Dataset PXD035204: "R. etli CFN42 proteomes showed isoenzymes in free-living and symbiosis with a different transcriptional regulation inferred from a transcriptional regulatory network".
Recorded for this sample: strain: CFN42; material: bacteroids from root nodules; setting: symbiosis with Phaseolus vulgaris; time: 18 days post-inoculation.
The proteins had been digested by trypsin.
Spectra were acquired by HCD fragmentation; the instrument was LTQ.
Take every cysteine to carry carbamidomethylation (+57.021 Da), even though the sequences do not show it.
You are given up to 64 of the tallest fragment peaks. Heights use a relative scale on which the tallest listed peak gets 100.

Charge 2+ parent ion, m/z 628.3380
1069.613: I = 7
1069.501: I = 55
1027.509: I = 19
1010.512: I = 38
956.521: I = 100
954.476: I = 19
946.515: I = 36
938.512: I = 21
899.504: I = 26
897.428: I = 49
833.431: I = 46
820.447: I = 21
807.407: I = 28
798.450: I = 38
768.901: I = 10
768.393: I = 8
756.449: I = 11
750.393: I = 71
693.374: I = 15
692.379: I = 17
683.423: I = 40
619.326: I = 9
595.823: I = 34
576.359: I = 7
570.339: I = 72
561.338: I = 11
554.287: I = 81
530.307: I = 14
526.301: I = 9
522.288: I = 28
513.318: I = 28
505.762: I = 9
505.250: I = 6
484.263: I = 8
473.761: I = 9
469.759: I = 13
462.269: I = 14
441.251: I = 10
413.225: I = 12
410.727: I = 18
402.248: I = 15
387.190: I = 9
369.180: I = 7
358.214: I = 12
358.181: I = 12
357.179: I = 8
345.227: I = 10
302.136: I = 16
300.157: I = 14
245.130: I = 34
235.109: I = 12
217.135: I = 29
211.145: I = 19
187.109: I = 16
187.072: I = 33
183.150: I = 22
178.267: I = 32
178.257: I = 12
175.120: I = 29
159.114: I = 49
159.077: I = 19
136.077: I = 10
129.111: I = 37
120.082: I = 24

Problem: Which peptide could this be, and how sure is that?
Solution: DALGTDLGPAGLR - firm, 99%

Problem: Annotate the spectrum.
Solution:
159.077  a2
175.120  y1
187.072  b2
300.157  b3
345.227  y3
357.179  b4
387.190  LGTD internal
441.251  y9-H2O(2+)
469.759  y10-H2O(2+)
513.318  y5
526.301  y11-H2O(2+)
570.339  y6
683.423  y7
798.450  y8
899.504  y9
938.512  y10-H2O
956.521  y10
1069.613  y11
Likely co-fragmented peptide: FPLM(+15.99)GYQGGLR, charge 2, m/z 627.82; its peaks: b2 245.130, b3 358.214, y4 402.248, b4 505.250, y5 530.307, y6 693.374, y7 750.393, y8 897.428, y9 1010.512